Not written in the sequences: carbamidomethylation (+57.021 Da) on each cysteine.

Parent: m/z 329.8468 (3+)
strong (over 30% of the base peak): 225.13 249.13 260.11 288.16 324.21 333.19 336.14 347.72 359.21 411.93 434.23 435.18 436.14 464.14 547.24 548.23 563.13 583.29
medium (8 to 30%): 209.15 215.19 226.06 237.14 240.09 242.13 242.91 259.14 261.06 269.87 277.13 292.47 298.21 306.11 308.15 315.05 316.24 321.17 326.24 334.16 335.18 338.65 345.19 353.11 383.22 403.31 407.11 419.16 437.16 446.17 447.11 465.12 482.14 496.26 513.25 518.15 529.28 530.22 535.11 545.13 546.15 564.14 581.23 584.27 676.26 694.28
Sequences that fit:
1. FEQSHVLK - very likely
Molecular formula: C45H70N12O13
Precursor mass error: +0.0 ppm
Explained intensity: 18%
Cleavages seen: 5 of 7
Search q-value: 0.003
Source protein: L-glutamine--4-(methylsulfanyl)-2-oxobutanoate aminotransferase (mtnE, O31665)
Position in protein: 3-10
Observed mass: 986.519 Da
Residues the ladder does not order: F1-E2, L7-K8
Fragment annotation: 249.13 a2 or y4 2+ | 260.11 y2 | 277.13 b2 | 292.47 y5 2+ | 315.05 b5 2+ | 359.21 y3 | 496.26 y4 | 583.29 y5 | 584.27 y5 M+1

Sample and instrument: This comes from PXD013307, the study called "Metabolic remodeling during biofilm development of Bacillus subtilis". Sample: Bacillus subtilis subsp. subtilis NCIB 3610 = ATCC 6051 = DSM 10. Experimental condition: strain: NCIB 3610; material: pellicle biofilm cells; time: 28 h. For digestion, trypsin was used. Ions fragmented via HCD. Fragment tolerance: 0.5 m/z.